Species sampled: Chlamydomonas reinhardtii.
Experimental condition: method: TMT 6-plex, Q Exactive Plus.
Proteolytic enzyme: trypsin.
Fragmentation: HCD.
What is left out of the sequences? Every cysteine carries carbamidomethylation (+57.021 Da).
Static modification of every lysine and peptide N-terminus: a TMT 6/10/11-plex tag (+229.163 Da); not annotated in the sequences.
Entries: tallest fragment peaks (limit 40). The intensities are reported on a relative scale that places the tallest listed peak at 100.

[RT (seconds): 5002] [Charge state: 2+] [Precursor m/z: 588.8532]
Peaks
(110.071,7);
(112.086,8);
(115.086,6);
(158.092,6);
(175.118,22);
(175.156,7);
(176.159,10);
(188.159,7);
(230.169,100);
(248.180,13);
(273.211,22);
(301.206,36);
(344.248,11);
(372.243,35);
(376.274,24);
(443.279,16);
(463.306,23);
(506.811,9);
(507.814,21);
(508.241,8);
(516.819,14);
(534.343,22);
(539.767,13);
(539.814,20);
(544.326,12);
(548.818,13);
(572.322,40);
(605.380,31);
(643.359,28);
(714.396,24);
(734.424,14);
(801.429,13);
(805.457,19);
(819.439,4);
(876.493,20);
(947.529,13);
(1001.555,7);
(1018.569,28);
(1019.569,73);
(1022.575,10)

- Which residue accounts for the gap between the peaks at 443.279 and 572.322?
  The two peaks differ by 129.043; this matches glutamate (E), residue mass 129.043.

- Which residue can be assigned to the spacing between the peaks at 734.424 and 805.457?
  Spacing 71.033 -> alanine (A), residue mass 71.037.

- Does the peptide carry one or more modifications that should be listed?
  No modification to report.

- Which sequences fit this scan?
  AAAEAASK (near certain)

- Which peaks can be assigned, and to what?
  376.274 is y1+, 463.306 is y2+, 534.343 is y3+, 605.380 is y4+, 734.424 is y5+, 805.457 is y6+, 876.493 is y7+, 301.206 is b1+, 372.243 is b2+, 443.279 is b3+, 572.322 is b4+, 643.359 is b5+, 714.396 is b6+, 801.429 is b7+, 273.211 is a1+, 344.248 is a2+, 544.326 is a4+, 230.169 is cleaved tag

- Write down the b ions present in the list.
  b1, b2, b3, b4, b5, b6 and b7.

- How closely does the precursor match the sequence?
  Taking 588.8531 as the calculated m/z, the error equals +0.2 ppm.

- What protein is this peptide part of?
  Uncharacterized protein (CHLRE_09g395769v5, A0A2K3DEL0), residues 1115 to 1122; it is shared, with other genes numbering 1.

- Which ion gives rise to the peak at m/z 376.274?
  m/z 376.274 is y1+: the last residue (K), charge 1+.